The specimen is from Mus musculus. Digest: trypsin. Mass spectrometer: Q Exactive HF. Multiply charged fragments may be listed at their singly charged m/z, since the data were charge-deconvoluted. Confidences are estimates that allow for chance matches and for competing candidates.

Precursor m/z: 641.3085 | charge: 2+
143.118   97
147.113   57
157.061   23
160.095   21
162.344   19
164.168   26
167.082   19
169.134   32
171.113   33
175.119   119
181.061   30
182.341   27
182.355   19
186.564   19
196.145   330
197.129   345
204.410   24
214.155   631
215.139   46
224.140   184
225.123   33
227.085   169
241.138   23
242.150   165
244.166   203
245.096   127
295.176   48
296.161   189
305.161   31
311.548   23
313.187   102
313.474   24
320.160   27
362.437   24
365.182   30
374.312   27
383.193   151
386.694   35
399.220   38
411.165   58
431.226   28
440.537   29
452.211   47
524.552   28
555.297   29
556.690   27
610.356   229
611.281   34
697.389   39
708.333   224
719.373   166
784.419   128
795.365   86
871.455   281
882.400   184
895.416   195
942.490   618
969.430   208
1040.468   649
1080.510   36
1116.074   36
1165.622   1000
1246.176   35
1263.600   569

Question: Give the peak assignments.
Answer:
y1 147.11
y2 244.17
y3 411.17
y5 611.28
y6 708.33
y7 795.37
y8 882.40
y9 969.43
y10 1040.47
b2 242.15
b3 313.19
b9 871.46
y6-98 610.36
y7-98 697.39
y8-98 784.42
y10-98 942.49
b2-18 224.14
b2-17 225.12
b3-18 295.18
b3-17 296.16
b4-17 383.19
a2 214.16

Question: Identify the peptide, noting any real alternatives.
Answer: QIASSSPSLS[Phospho]PK
Certainty: 0.85
Competing matches: QIASSSPS[Phospho]LSPK, 0.10